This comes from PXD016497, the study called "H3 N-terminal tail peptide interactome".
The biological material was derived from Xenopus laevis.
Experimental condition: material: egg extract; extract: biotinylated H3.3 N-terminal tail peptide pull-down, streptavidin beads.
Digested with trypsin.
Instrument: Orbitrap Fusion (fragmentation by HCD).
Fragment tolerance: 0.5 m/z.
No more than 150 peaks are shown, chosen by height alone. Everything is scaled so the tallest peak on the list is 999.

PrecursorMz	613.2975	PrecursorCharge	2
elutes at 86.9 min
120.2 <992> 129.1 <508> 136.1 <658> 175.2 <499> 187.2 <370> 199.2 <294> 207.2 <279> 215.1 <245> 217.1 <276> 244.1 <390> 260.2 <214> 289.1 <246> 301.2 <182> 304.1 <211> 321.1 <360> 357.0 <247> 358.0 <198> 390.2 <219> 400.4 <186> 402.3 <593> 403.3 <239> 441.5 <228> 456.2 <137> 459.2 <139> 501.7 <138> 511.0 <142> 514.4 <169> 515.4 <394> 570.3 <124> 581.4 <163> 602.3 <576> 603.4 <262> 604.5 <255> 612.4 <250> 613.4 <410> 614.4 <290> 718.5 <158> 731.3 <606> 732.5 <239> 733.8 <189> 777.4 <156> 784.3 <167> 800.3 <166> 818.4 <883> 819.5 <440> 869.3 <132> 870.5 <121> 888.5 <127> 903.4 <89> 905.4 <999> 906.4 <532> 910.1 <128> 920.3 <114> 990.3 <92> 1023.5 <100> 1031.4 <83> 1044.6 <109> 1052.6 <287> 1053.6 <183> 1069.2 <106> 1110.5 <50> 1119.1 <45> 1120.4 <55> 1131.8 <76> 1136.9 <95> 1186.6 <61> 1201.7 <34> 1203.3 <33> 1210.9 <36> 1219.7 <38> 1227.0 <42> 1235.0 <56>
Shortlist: {"[Acetyl]-MFSSESILNR": "high"}
Modifications: acetylation on the N-terminus; Calculated mass: 1224.5809 Da; Mass error: -0.3 ppm; Bond coverage: 9 of 9; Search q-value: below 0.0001; Measured neutral mass: 1224.580 Da; Residues the ladder does not order: none
Marked peaks:
- F immonium, 120.2
- y(1)+, 175.2
- y(2)+, 289.1
- b(2)+, 321.1
- b(3)-H2O+, 390.2
- y(3)+, 402.3
- y(4)+, 515.4
- y(5)+, 602.3
- y(5)+ iso1, 603.4
- y(6)+, 731.3
- y(6)+ iso1, 732.5
- y(7)+, 818.4
- y(7)+ iso1, 819.5
- y(8)-NH3+, 888.5
- y(8)+, 905.4
- y(8)+ iso1, 906.4
- a(9)+, 1023.5
- y(9)+, 1052.6
- y(9)+ iso1, 1053.6